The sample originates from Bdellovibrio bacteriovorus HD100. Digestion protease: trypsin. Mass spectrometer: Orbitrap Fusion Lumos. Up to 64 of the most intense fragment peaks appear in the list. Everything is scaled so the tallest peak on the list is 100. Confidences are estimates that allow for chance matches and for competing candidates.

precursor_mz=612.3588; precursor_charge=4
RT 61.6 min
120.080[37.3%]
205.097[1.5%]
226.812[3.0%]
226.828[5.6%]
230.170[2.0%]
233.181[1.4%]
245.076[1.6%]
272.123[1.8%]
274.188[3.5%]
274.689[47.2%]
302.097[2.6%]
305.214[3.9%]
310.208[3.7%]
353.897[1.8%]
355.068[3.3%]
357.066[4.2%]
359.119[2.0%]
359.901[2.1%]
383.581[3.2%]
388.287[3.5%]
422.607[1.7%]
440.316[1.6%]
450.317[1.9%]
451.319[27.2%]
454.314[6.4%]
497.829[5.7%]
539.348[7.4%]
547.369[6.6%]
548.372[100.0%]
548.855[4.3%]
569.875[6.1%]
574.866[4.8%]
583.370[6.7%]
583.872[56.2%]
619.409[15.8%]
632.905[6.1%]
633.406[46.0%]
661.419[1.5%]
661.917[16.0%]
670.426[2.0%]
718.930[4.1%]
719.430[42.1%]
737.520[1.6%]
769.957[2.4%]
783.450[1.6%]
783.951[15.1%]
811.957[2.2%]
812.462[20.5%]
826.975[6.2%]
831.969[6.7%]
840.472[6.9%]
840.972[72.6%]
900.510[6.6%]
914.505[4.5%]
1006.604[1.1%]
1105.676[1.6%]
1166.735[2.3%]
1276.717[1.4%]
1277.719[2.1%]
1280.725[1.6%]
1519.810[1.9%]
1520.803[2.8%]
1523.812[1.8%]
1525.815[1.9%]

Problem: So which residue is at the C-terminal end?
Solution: Lysine, K.

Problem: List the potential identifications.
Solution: (tmtpro)-K(tmtpro)GLSTAVGDEGGFAPK(tmtpro)
Match probability: 0.99

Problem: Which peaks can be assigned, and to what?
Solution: 451.319: y1+; 548.372: y2+; 274.689: y2++; 619.409: y3+; 310.208: y3++; 737.520: b1+; 454.314: b3++; 497.829: b4++; 1166.735: b6+; 583.872: b6++; 633.406: b7++; 661.917: b8++; 719.430: b9++; 783.951: b10++; 812.462: b11++; 840.972: b12++; 914.505: b13++; 539.348: b5-H2O++; 574.866: b6-H2O++; 831.969: b12-H2O++; 205.097: internal-GF; 245.076: internal-DE; 272.123: internal-VGD; 302.097: internal-GDE; 359.119: internal-GDEG; 120.080: imm F; 305.214: whole tag